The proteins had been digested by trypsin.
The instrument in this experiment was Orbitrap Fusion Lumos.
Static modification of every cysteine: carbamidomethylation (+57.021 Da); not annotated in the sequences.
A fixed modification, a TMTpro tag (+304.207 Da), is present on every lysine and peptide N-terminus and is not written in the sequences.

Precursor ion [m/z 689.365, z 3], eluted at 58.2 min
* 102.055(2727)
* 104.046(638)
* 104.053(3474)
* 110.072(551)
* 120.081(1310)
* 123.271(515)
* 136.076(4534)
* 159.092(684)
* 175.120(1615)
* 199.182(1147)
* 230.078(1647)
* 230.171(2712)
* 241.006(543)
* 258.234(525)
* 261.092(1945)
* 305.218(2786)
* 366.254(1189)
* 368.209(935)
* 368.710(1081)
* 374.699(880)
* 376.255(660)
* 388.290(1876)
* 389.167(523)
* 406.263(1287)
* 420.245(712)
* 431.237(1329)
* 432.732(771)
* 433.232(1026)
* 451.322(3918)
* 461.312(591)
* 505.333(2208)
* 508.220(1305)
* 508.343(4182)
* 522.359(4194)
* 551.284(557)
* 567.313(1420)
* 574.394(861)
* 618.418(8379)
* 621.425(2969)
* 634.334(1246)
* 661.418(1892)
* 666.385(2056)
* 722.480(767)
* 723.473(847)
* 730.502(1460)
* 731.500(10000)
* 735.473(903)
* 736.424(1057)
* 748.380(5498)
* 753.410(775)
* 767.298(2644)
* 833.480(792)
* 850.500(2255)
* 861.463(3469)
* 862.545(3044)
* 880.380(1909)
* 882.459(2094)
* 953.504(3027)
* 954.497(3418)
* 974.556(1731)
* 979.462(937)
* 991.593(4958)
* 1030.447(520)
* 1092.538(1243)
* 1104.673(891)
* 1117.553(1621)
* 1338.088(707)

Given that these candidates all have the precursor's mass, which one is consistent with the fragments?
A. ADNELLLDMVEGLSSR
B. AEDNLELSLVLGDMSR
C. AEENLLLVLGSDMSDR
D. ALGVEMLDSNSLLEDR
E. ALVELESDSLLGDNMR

Answer C: AEENLLLVLGSDMSDR. Matched b and y fragment ions: 2 for A, 3 for B, 11 for C, 2 for D and 2 for E.

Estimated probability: 0.99
Annotation: {"175.120": "y1", "508.220": "y4", "767.298": "y7", "880.380": "y8", "979.462": "y9", "1092.538": "y10", "376.255": "b1", "634.334": "b3", "748.380": "b4", "861.463": "b5", "974.556": "b6", "102.055": "imm. E", "104.053": "imm. M", "305.218": "intact tag"}
Apparently also in the isolation window: DFVSEAYLITLGK (3+), giving y1 451.322, y2 508.343, b2 567.313, y3 621.425, y4 722.480, b4 753.410, b5 882.459